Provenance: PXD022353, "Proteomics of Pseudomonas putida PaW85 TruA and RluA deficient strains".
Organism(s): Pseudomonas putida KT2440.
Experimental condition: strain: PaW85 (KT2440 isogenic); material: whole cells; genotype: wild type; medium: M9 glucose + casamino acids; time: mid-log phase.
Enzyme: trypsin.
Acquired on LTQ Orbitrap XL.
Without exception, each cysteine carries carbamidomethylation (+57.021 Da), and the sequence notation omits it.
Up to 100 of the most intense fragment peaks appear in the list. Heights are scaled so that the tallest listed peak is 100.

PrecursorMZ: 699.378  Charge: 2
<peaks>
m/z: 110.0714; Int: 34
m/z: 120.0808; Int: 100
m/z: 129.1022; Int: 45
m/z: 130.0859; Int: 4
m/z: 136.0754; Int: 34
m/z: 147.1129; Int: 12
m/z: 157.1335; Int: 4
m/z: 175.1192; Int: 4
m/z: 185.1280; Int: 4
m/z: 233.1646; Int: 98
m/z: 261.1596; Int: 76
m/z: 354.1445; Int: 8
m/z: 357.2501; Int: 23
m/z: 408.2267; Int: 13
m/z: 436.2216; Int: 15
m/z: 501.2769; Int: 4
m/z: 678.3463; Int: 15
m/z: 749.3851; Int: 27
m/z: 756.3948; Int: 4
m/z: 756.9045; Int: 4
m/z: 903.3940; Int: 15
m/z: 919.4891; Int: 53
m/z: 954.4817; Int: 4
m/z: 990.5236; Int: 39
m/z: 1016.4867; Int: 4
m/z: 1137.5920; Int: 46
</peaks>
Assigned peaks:
147.1129,y1
436.2216,y4
678.3463,y6
749.3851,y7
919.4891,y9
990.5236,y10
1137.5920,y11
261.1596,b2
408.2267,b3
129.1022,y1-H2O
130.0859,y1-NH3
233.1646,a2
157.1335,internal-LA-CO
185.1280,internal-LA
120.0808,imm F
Proposed sequence: LFFAGLALESMAK - very high, 99%
Modifications: none
Elemental formula: C66H104N14O17S
Theoretical neutral mass: 1396.7425 Da
Matched intensity: 80%
Bond coverage: 7 of 12
Protein match: PasA protein (PP_2140, Q88KZ8)
Residues: 39-51
Organism: Pseudomonas putida
Residues the ladder does not order: L1-F2, G5-L6, L8-E9, S10-A12